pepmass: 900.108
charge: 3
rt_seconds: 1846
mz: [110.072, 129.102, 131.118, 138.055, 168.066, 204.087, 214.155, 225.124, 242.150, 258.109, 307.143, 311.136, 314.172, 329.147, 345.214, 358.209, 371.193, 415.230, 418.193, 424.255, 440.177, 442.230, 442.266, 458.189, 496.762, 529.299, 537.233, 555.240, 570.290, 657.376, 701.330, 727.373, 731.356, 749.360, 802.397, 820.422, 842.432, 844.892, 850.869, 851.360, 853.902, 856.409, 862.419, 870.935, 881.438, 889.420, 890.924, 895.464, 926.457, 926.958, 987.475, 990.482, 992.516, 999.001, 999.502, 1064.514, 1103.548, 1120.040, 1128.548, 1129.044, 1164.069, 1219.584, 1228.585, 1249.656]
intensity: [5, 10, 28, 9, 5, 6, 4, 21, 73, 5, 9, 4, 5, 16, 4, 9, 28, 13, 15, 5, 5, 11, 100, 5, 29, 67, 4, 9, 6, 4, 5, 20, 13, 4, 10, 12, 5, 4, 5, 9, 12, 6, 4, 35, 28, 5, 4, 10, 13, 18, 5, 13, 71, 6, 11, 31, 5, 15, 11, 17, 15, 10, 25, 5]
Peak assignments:
* 358.209 = y4
* 415.230 = y5 +G
* 727.373 = y8 +PSQ
* 895.464 = y10 +PA
* 992.516 = y11 +P
* 496.762 = y11++
* 1249.656 = y13 +KE
* 842.432 = y17++
* 870.935 = y18++ +G
* 999.001 = y20++ +QQ
* 1064.514 = y21++ +M
* 1128.548 = y22++ +Q
* 1164.069 = y23++ +A
* 1228.585 = y24++ +E
* 242.150 = b2 +LQ
* 371.193 = b3 +E
* 442.230 = b4 +A
* 570.290 = b5 +Q
* 701.330 = b6 +M
* 129.102 = y1-H2O
* 1103.548 = y12-H2O
* 862.419 = y18-NH3++
* 926.457 = y19-NH3++
* 990.482 = y20-NH3++
* 1120.040 = y22-NH3++
* 1219.584 = y24-H2O++
* 225.124 = b2-NH3
* 844.892 = b15-NH3++
* 214.155 = a2
* 258.109 = internal-QE
* 311.136 = internal-QEA-H2O
* 329.147 = internal-QEA
* 110.072 = immonium H
* 926.958 = y19-NH3++ iso1
* 999.502 = y20++ iso1
* 1129.044 = y22++ iso1
Peptide: LQEAQMQQGPEAHKEPPAPSQGPGGK with an M+1 precursor (90%)
Mods: none | Chemical formula: C114H181N35O39S | Intensity explained: 60% | Measured neutral mass: 2697.302 Da (M+1 peak) | Residues the ladder does not order: L1-Q2, P10-H13, K14-E15, P17-A18, P19-Q21, P23-K26

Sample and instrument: The sample was sourced from Homo sapiens. Sample conditions: material: bladder tissue; method: LC-MS/MS, Q Exactive HF. Cleaved with trypsin. Dissociation method: HCD.